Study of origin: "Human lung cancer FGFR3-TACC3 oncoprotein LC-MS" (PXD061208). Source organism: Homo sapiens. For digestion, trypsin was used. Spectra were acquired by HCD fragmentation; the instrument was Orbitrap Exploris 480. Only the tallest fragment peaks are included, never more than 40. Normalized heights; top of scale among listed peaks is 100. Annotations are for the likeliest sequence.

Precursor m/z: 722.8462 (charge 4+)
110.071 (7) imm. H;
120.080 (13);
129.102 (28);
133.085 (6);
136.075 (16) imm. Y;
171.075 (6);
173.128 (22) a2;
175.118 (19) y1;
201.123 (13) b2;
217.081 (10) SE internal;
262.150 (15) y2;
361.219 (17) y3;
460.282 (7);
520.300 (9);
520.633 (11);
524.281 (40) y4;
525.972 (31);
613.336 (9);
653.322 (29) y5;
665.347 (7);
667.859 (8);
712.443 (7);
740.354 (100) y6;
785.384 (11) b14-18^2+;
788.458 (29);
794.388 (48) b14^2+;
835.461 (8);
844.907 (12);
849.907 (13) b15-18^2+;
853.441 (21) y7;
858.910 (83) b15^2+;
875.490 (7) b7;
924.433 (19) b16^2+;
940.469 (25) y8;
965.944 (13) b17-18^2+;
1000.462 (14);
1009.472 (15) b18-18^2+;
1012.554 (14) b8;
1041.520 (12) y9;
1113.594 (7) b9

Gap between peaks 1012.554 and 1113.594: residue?
The peaks are 101.040 apart, matching threonine (T) with residue mass 101.048.

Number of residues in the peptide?
The peptide has 25 residues.

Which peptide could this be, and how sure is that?
LSELLRYHTSQSGDEMTSLSEYVSR
Chance of being right: 99%

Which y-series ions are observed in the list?
y1, y2, y3, y4, y5, y6, y7, y8 and y9.

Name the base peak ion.
m/z: 740.354 | Ion: y6 | Description: the last 6 residues (SEYVSR), charge 1+

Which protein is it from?
Heat shock protein HSP 90-beta (HSP90AB1, P08238), residues 451 to 475.

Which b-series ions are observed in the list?
b2, b7, b8, b9, b14, b15 and b16.